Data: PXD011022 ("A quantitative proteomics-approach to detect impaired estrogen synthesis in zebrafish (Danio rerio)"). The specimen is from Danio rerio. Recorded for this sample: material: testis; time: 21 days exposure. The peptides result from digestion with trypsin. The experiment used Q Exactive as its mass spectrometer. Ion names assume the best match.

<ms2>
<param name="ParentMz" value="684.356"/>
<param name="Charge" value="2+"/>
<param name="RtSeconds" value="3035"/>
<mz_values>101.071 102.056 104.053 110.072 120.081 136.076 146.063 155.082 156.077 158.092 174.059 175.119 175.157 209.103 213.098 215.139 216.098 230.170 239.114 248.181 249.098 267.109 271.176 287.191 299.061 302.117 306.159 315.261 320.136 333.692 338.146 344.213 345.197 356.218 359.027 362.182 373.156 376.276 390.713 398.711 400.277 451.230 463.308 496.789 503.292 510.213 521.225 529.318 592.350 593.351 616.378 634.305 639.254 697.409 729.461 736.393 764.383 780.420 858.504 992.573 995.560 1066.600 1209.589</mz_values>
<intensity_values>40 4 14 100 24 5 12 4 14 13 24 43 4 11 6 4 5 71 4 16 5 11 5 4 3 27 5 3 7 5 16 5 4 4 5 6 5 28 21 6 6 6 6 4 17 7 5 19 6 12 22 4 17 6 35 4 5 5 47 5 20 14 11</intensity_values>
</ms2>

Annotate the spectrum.
175.119 y1 +R, 503.292 y4 +SQL, 616.378 y5 +L, 729.461 y6 +L, 858.504 y7 +E, 995.560 y8 +H, 1066.600 y9 +A, 174.059 b1 +[Acetyl]-M, 302.117 b2 +Q, 373.156 b3 +A, 510.213 b4 +H, 639.254 b5 +E, 158.092 y1-NH3, 271.176 y2-NH3, 146.063 a1, 209.103 internal-AH, 216.098 internal-SQ, 239.114 internal-HE-CO, 249.098 internal-HE-H2O, 267.109 internal-HE, 320.136 internal-AHE-H2O, 338.146 internal-AHE, 356.218 internal-ELL, 451.230 internal-AHEL, 101.071 immonium Q, 102.056 immonium E, 104.053 immonium M, 110.072 immonium H

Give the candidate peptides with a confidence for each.
  [Acetyl]-MQAHELLSQLR | 99%